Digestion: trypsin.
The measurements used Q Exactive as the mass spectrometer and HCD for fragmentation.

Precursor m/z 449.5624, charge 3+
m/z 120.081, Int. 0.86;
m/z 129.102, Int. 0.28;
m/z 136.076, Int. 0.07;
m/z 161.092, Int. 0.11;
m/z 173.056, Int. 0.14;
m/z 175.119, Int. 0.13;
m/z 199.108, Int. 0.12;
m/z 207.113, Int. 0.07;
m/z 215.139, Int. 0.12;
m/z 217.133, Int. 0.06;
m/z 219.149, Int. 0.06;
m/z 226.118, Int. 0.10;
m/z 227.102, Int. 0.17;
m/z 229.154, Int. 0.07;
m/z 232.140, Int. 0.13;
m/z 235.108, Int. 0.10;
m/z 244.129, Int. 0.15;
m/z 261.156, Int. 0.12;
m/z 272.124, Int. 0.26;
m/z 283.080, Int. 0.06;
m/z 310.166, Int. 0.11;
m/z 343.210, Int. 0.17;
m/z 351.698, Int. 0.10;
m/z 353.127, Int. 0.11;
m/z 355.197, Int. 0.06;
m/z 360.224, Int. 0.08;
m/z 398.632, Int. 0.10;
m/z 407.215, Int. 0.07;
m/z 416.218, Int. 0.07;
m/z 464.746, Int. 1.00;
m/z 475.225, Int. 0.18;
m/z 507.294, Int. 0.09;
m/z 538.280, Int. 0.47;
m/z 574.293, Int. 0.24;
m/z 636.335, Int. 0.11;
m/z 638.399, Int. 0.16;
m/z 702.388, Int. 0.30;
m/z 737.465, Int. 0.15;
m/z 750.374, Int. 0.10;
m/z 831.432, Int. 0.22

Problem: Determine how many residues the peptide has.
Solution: 12 residues.

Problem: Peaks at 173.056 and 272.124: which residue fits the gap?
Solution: Observed 99.068, residue mass 99.068, matched to valine (V).

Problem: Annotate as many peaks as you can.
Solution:
175.119: y1 +R
232.140: y2 +G
475.225: y4 +NE
574.293: y5 +V
702.388: y6 +K
351.698: y6++
831.432: y7 +E
416.218: y7++
464.746: y8++ +P
538.280: y9++ +F
173.056: b2 +DG
272.124: b3 +V
407.215: y7-H2O++
244.129: a3
199.108: internal PE-CO
227.102: internal PE
355.197: internal PEK
120.081: imm. F

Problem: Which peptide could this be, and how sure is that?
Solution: {"DGVFPEKVNEGR": "99%"}

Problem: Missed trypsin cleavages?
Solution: 1 altogether: after K7.

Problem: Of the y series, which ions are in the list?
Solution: y1, y2, y4, y5, y6, y7, y8 and y9.